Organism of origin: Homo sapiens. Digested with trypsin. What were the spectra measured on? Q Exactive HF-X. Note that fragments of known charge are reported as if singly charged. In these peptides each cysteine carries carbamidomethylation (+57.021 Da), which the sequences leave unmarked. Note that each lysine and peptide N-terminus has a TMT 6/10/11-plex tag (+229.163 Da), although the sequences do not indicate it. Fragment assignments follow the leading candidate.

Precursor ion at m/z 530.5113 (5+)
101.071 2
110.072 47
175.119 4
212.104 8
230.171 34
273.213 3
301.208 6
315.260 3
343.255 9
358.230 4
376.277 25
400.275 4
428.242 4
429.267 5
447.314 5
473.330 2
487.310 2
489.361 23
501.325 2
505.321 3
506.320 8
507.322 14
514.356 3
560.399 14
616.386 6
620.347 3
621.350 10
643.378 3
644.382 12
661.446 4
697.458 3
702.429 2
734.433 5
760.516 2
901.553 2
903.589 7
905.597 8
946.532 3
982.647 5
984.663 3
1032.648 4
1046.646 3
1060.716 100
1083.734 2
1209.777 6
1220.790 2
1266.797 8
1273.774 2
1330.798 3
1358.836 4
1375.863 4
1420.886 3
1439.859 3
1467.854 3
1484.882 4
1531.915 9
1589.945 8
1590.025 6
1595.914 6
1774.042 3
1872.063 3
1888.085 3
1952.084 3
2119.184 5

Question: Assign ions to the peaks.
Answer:
y1 +K 376.277
y2 +L 489.361
y3 +A 560.399
y4 +H 697.458
b1 +Q 358.230
b2 +A 429.267
b5 +IM[+15.9949]K 1046.646
b7 +LN 1273.774
b8 +G 1330.798
b9 +H 1467.854
b9++ 734.433
b10 +Q 1595.914
b13 +LEN 1952.084
b5-CH4SO 982.647
b7-CH4SO 1209.777
b8-CH4SO 1266.797
b10-CH4SO 1531.915
b12-CH4SO 1774.042
b13-CH4SO 1888.085
a3 514.356
a9 1439.859
imm(Q) 101.071
imm(H) 110.072
cleaved tag 230.171

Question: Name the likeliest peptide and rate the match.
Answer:
#1 QAIM[+15.9949]KLNGHQLENHALK, probability 99%

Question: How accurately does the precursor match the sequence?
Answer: Theory gives m/z 530.5113; the error is then 0.0 ppm.

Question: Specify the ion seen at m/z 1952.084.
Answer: m/z 1952.084 is due to b13, that is, the first 13 residues (QAIMKLNGHQLEN), charge 1+.

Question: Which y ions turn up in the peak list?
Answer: y1, y2, y3 and y4.